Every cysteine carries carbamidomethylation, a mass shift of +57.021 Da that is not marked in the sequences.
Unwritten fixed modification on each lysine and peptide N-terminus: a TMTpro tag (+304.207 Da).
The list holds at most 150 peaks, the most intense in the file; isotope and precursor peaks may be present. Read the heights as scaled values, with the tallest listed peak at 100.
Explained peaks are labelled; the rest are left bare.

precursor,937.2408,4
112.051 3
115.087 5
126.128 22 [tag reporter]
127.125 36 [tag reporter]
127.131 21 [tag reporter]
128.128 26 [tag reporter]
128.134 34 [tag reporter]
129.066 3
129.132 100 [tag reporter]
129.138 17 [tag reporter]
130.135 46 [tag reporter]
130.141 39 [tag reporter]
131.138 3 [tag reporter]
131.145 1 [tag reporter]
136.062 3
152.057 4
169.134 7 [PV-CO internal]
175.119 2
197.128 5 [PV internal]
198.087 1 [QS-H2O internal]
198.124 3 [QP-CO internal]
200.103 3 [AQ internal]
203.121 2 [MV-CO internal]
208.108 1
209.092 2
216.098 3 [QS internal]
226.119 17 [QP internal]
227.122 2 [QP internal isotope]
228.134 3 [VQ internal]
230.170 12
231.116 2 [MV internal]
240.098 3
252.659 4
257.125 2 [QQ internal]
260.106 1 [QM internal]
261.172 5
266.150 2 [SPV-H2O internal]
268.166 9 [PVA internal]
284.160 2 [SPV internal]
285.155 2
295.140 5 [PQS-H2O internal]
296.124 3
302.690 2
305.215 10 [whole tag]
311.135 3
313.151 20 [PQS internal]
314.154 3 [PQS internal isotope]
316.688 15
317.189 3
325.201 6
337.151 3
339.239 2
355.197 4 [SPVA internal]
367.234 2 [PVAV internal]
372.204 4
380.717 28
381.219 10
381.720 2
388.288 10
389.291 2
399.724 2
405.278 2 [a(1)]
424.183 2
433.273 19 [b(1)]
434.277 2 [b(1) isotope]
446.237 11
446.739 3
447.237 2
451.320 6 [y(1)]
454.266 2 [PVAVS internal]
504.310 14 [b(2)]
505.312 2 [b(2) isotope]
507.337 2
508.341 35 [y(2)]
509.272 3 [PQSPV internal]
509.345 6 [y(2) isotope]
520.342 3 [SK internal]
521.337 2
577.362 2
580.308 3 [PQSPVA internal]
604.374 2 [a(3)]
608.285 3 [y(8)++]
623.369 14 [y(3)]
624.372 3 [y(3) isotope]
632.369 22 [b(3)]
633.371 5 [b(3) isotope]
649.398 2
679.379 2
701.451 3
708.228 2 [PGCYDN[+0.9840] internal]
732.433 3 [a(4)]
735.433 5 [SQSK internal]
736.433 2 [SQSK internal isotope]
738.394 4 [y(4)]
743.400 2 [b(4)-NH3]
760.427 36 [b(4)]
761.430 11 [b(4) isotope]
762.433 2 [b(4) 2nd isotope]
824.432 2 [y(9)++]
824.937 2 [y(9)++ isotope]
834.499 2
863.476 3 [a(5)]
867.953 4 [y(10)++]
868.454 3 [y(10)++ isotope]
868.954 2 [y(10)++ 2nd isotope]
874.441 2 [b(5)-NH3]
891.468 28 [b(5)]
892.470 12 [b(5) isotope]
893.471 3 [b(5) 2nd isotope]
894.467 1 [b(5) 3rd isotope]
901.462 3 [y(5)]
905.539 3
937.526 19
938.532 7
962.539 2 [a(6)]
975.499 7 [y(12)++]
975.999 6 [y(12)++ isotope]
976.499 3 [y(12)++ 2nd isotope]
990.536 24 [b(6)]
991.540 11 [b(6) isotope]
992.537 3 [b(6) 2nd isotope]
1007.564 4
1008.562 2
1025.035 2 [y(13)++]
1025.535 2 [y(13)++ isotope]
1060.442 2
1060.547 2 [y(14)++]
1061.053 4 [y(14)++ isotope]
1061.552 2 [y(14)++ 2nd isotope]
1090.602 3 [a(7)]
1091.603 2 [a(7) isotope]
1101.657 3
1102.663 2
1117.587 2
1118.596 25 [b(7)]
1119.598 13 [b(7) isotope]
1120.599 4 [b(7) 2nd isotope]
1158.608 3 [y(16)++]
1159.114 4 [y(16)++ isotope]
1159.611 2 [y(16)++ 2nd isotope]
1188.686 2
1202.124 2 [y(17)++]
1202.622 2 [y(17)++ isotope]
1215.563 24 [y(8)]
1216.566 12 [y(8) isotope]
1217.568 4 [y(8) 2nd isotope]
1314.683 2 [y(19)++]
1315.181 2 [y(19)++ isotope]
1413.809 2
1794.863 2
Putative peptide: QAQQMVQPQSPVAVSQSKPGCYDN[+0.9840]GK
Confidence: 0.99
Lower-ranked matches: none close
Mods: deamidation on N24
Matched intensity: 80%
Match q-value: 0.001
From protein: Fibronectin (FN1, P02751)
Location: 32-57
Species: Homo sapiens
Residues whose order the peaks leave open: P8-Q9, P11-V12, S15-Q16, P19-C21

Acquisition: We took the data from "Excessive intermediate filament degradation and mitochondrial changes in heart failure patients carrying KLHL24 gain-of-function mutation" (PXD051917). Biological source: Homo sapiens. The protein sample was treated with trypsin for digestion. MS2 spectra: HCD, acquired on Orbitrap Exploris 480.